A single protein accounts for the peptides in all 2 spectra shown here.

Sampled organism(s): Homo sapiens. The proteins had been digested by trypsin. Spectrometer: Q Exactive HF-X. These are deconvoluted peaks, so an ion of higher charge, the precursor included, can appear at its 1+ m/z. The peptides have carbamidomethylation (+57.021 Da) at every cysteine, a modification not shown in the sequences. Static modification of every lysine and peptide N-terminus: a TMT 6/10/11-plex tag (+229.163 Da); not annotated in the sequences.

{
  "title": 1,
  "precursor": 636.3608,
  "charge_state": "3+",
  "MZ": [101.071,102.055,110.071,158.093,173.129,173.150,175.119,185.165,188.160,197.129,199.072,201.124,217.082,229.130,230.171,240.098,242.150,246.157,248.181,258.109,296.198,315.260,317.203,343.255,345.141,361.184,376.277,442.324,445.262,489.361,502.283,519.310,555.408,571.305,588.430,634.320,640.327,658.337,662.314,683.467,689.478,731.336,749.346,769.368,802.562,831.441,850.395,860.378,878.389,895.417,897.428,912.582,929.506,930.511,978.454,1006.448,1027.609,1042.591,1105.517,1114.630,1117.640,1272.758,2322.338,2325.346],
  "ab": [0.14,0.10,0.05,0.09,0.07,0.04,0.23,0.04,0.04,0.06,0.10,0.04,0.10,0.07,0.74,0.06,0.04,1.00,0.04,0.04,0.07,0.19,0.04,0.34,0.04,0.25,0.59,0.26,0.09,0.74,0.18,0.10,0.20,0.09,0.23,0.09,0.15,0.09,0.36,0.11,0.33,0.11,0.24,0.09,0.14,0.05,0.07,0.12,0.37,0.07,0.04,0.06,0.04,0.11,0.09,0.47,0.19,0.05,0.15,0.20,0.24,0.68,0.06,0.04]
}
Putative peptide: SQGCSEQVLTVLK
ID confidence: very strong
Ions assigned:
y1 376.28
y2 489.36
y3 588.43
y4 689.48
y5 802.56
b1 317.20
b2 445.26
b3 502.28
b4 662.31
b5 749.35
b6 878.39
b7 1006.45
b8 1105.52
b5-H2O 731.34
b6-H2O 860.38
a4 634.32
a6 850.40
a7 978.45
internal SEQ 345.14
imm. Q 101.07
imm. E 102.06
cleaved tag 230.17

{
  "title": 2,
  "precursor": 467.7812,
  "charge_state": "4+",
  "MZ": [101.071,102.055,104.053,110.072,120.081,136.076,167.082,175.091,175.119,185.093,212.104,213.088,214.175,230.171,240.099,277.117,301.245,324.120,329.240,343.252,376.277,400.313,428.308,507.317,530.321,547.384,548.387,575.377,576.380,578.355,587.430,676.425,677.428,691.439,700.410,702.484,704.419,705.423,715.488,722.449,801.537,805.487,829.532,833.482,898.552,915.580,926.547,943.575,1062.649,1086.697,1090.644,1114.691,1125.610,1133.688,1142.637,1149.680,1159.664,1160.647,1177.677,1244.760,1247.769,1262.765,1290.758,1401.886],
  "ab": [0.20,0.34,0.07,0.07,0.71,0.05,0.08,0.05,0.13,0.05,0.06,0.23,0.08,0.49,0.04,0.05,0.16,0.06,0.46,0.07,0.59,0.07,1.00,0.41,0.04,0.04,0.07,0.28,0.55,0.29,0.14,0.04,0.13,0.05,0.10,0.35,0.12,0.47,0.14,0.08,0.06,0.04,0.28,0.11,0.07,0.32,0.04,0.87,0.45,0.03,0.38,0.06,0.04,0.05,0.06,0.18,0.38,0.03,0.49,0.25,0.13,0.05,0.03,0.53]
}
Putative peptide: KQNNFSLAMK
ID confidence: very strong
Ions assigned:
y1 376.28
y2 507.32
y3 578.36
y4 691.44
b1 587.43
b2 715.49
b3 829.53
b4 943.58
b5 1090.64
b6 1177.68
b7 1290.76
b4-NH3 926.55
b6-H2O 1159.66
b6-NH3 1160.65
a3 801.54
a4 915.58
a5 1062.65
a6 1149.68
a7 1262.77
imm. Q 101.07
imm. M 104.05
imm. F 120.08
cleaved tag 230.17

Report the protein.
DNA-dependent protein kinase catalytic subunit (PRKDC, P78527).